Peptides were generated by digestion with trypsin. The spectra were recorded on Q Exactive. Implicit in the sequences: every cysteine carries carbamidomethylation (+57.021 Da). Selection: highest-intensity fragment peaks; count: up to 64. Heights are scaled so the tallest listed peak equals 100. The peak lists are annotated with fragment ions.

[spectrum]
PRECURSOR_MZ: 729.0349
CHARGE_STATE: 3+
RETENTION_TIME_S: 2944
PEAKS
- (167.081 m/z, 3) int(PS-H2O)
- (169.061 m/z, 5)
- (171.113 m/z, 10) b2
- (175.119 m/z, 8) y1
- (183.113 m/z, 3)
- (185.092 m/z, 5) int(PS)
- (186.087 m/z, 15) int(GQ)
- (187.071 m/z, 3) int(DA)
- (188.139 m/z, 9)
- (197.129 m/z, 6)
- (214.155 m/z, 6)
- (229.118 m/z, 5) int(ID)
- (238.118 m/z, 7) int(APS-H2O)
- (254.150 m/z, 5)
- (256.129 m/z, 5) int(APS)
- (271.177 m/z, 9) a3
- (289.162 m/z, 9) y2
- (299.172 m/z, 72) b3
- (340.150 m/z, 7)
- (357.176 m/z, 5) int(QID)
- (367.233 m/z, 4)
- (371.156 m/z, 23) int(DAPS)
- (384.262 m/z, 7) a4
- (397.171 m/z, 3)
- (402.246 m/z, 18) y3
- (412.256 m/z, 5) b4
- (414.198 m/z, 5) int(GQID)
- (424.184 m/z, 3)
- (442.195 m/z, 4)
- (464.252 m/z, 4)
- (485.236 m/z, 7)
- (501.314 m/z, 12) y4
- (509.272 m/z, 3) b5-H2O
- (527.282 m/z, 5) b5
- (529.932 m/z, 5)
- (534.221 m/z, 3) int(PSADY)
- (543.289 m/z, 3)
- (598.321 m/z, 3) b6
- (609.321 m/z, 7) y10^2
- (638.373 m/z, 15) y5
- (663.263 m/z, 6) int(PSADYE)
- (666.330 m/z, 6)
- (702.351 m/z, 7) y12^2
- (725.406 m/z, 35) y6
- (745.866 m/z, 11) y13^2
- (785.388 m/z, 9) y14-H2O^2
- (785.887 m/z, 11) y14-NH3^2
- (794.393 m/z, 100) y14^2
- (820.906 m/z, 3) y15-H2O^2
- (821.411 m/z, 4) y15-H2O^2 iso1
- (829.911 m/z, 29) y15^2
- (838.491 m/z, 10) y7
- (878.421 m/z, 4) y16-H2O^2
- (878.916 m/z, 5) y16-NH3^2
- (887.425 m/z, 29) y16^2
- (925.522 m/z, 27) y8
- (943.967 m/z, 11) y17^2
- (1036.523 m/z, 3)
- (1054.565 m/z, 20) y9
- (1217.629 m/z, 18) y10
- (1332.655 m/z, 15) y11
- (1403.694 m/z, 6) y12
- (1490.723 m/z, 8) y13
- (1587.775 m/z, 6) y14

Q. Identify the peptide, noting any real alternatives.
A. LGQIDAPSADYESISHVLNR
Confidence: 99%

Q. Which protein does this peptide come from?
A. Ferritin (ftnA, A0A6L9JW57), residues 70 to 89.

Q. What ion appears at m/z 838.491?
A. m/z 838.491 is due to y7, that is, the last 7 residues (ISHVLNR), charge 1+.

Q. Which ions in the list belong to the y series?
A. y1, y2, y3, y4, y5, y6, y7, y8, y9, y10, y11, y12, y13, y14, y15, y16 and y17.